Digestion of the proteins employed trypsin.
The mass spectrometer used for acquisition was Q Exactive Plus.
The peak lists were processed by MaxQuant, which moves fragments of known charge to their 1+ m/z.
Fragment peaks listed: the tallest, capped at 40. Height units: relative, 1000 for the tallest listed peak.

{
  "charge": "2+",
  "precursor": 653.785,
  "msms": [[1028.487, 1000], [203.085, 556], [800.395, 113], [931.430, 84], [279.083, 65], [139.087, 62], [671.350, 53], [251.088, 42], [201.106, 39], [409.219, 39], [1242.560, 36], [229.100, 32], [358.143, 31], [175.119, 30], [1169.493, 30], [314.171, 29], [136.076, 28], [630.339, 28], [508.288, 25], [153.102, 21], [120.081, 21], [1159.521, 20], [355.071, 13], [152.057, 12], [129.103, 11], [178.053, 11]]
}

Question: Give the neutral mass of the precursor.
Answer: That works out to 1305.555 Da: (m/z − 1.00728) × 2.

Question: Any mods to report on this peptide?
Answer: Yes, the peptide carries oxidation on M1.

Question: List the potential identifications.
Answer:
#1 M[Oxidation]MPMEYVFSR - 0.90
#2 MM[Oxidation]PMEYVFSR - 0.05
Localization is not certain.

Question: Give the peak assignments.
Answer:
- 175.119: y1
- 409.219: y3
- 508.288: y4
- 671.350: y5
- 800.395: y6
- 931.430: y7
- 1028.487: y8
- 1159.521: y9
- 279.083: b2
- 251.088: a2
- 201.106: int. MP-CO
- 229.100: int. MP
- 358.143: int. PME
- 120.081: F immonium
- 136.076: Y immonium

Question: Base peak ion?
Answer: The signal at m/z 1028.487 corresponds to y8, namely the last 8 residues (PMEYVFSR), charge 1+.

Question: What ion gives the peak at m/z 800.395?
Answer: The ion observed at m/z 800.395 is y6. It represents the last 6 residues (EYVFSR), charge 1+.

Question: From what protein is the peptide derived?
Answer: Chemotaxis protein CheA (cheA, P07363), residues 326 to 335.